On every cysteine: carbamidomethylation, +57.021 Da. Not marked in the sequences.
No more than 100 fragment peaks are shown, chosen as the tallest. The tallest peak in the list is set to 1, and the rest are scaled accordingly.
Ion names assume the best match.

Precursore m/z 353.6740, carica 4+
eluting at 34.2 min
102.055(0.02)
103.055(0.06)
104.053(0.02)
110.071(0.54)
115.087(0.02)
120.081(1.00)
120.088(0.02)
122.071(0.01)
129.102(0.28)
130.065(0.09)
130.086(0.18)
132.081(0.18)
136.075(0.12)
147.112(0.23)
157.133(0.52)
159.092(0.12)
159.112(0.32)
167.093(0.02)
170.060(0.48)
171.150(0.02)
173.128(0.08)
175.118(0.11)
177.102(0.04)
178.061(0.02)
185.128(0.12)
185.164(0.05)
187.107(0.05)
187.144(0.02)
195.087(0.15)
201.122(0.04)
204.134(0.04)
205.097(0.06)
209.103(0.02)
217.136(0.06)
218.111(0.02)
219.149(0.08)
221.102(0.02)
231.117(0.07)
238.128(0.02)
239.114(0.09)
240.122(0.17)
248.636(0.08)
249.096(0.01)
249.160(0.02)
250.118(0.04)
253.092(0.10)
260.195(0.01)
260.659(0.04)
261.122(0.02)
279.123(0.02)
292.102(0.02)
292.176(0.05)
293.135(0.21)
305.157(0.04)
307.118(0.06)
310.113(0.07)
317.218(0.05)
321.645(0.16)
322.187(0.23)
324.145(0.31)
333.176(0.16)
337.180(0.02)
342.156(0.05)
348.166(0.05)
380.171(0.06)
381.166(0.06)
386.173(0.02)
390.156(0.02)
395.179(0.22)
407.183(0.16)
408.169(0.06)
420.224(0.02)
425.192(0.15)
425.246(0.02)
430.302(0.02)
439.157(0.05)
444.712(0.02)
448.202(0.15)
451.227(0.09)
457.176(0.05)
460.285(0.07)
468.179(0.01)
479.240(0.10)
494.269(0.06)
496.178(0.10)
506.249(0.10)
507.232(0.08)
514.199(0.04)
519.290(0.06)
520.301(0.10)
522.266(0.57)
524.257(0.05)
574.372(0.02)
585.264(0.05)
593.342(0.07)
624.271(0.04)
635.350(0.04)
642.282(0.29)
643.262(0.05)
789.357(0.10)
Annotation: 147.112 is y1 | 333.176 is y3 | 167.093 is y3²⁺ | 448.202 is y4 | 585.264 is y5 | 293.135 is y5²⁺ | 642.282 is y6 | 321.645 is y6²⁺ | 789.357 is y7 | 395.179 is y7²⁺ | 444.712 is y8²⁺ | 324.145 is b2 | 425.192 is b3 | 524.257 is b4 | 129.102 is y1-H2O | 130.086 is y1-NH3 | 624.271 is y6-H2O | 386.173 is y7-H2O²⁺ | 407.183 is b3-H2O | 506.249 is b4-H2O | 173.128 is int TV-CO | 177.102 is int FG-CO | 195.087 is int GH | 201.122 is int TV | 205.097 is int FG | 221.102 is int HT-H2O | 239.114 is int HT | 253.092 is int HD | 310.113 is int GHD | 342.156 is int FGH | 439.157 is int HDGE | 102.055 is immonium E | 110.071 is immonium H | 120.081 is immonium F | 159.092 is immonium W
Likeliest peptide: WHTVVFGHDGEK
Conf.: almost certain, 99%
PTMs: none
Matched intensity: 50%
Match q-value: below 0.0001
From protein: Laminin subunit alpha-3 (LAMA3, Q16787)
Protein positions: 3068-3079
Precursor neutral mass: 1410.667 Da

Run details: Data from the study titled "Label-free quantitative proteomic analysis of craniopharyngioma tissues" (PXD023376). The sample analysed here came from Homo sapiens. Sample conditions: material: tumor tissue; clinical group: adamantinomatous craniopharyngioma. Enzymatic digestion was performed using trypsin. Acquisition: HCD on Q Exactive Plus.